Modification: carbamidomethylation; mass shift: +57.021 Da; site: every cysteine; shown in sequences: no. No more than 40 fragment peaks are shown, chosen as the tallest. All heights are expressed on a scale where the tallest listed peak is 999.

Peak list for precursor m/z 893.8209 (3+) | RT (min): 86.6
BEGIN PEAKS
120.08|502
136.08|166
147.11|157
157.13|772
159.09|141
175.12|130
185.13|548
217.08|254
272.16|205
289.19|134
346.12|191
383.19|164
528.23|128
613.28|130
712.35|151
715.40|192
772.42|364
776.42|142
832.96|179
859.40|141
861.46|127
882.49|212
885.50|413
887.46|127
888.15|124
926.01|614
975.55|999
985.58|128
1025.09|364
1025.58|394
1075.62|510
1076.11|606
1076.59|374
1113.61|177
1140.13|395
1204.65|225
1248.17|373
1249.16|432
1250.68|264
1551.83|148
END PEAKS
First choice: ALSEETVVSVLSTLHEVLGPSLEAAK (very high, 99%)
Elemental formula: C118H199N29O41
Monoisotopic mass: 2678.4378 Da
Mass error: +1.1 ppm
Backbone bonds with an ion: 17 of 25
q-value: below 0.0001
Precursor neutral mass: 2678.441 Da
Order taken from the database: A1-L2, S12-L14, E16-V17, P20-E23
Identified fragments: 147.11 -> y1; 157.13 -> a2; 185.13 -> b2; 217.08 -> internal SE; 272.16 -> b3; 289.19 -> y3; 346.12 -> internal SEE; 383.19 -> b4-H2O; 613.28 -> b6-H2O; 712.35 -> b7-H2O; 715.40 -> y7; 772.42 -> y8; 776.42 -> y15++; 832.96 -> y16++; 882.49 -> y17++; 885.50 -> y9; 888.15 -> parent-NH3+++; 926.01 -> y18++; 975.55 -> y19++; 1025.09 -> y20++; 1075.62 -> y21++; 1113.61 -> y11; 1140.13 -> y22++; 1204.65 -> y23++; 1248.17 -> y24++; 1250.68 -> y12; 1551.83 -> y15

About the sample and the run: The sample analysed here came from Scophthalmus maximus. Conditions of this sample: material: liver lipid droplets; time: 48 hours post-injection; treatment: PBS injection (control). The digestion used trypsin. Instrument used: Q Exactive HF. Fragmentation used: HCD.